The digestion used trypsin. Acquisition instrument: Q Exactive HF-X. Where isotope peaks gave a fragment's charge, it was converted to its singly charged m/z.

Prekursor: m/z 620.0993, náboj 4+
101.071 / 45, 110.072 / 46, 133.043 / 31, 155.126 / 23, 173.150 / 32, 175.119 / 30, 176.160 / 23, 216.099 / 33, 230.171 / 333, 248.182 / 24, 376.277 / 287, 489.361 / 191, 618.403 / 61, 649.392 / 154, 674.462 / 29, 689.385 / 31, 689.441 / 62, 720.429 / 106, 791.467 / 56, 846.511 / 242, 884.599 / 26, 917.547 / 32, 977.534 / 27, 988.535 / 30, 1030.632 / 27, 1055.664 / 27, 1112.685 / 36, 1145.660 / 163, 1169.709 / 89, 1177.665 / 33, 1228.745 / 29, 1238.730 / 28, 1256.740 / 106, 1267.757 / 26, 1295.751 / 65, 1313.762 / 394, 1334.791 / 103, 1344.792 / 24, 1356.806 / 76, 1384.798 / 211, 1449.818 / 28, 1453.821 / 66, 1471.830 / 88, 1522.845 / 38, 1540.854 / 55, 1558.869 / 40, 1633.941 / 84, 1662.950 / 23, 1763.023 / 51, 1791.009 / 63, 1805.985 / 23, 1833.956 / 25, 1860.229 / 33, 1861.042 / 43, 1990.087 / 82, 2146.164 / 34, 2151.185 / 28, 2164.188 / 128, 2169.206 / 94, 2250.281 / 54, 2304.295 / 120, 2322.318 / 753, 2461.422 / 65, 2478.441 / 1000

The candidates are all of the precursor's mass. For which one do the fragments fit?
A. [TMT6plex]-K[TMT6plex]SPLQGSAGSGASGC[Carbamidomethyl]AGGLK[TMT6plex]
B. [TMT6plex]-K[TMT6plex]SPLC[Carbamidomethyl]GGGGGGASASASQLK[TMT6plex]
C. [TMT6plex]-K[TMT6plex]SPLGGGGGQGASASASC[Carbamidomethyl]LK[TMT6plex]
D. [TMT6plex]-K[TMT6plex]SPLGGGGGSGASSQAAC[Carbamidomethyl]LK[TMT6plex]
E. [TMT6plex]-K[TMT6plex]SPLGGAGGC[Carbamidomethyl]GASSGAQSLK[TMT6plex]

D.

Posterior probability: 99%
Peak assignments: 101.071 (Q immonium), 133.043 (C(cam) immonium), 216.099 (int SGA), 230.171 (cleaved tag), 376.277 (y1), 489.361 (y2), 649.392 (y3), 674.462 (b2), 720.429 (y4), 791.467 (y5), 884.599 (b4), 1055.664 (b7), 1112.685 (b8), 1169.709 (b9), 1228.745 (a10), 1238.730 (b10-H2O), 1256.740 (b10), 1295.751 (b11-H2O), 1313.762 (b11), 1356.806 (a12), 1384.798 (b12), 1453.821 (b13-H2O), 1471.830 (b13), 1540.854 (b14-H2O), 1558.869 (b14)